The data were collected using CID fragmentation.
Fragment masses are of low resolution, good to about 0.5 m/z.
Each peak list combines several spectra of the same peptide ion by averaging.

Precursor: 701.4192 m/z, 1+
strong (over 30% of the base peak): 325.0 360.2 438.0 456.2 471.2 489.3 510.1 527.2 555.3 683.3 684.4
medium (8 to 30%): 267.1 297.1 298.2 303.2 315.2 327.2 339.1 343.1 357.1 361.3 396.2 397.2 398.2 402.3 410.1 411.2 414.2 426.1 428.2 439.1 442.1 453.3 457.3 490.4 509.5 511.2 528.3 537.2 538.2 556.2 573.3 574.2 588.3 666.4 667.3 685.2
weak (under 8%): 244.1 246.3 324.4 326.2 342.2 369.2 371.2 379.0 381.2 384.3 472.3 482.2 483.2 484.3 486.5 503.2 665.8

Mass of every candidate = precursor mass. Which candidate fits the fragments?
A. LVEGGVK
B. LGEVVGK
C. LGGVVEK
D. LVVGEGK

A; LVEGGVK.

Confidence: firm, 99%
Ion assignments: 303.2: y3, 360.2: y4, 489.3: y5, 588.3: y6, 456.2: b5, 555.3: b6, 471.2: y5-H2O, 381.2: b4-H2O, 537.2: b6-H2O, 428.2: a5, 527.2: a6, 683.3: precursor-H2O, 361.3: y4+i, 457.3: b5+i, 472.3: y5-H2O+i, 490.4: y5+i, 538.2: b6-H2O+i, 556.2: b6+i